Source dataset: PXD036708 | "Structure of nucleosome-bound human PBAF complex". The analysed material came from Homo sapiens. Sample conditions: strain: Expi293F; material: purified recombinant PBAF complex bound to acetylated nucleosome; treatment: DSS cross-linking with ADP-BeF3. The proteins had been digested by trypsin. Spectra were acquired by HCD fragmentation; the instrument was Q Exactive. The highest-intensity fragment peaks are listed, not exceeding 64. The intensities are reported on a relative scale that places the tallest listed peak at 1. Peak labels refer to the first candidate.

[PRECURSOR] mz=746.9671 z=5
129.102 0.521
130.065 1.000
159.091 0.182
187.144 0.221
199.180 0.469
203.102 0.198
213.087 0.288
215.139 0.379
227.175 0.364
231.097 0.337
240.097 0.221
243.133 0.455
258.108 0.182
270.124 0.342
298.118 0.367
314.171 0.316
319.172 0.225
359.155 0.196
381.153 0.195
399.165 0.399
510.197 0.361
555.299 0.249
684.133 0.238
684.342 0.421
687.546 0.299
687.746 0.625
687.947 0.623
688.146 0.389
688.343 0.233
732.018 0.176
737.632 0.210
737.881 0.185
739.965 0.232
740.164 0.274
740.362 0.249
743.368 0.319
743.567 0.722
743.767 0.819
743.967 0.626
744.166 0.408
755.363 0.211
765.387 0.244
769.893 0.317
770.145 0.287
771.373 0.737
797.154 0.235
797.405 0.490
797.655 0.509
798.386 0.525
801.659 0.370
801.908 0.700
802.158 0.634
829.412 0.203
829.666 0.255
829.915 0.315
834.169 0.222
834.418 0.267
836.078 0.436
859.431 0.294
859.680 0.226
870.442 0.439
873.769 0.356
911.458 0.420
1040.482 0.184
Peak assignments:
319.172  y3 +GSR
555.299  y5 +HV
684.342  y6 +E
771.373  y7 +S
870.442  y8 +V
1040.482  y17(2+)
755.363  y19(3+) +AL
836.078  y21(3+) +LE
873.769  y22(3+) +L
911.458  y23(3+) +L
687.546  y29(5+)
298.118  b2 +(pyro)-EW
399.165  b3 +T
381.153  b3-H2O
510.197  b4-H2O
270.124  a2
743.368  prec-H2O(5+)
743.567  prec-NH3(5+)
314.171  int(LEA)
359.155  int(TEQ)
159.091  imm W
687.746  y29(5+) M+1
687.947  y29(5+) M+2
688.146  y29(5+) M+3
743.767  prec-NH3(5+) M+1
743.967  prec-NH3(5+) M+2
744.166  prec-NH3(5+) M+3
Likeliest peptide: (pyro)-EWTEQETLLLLEALEMYKDDWNKVSEHVGSR
Match probability: 40%
Other possibilities: something unlisted (prob. 60%)
Measured neutral mass: 3729.799 Da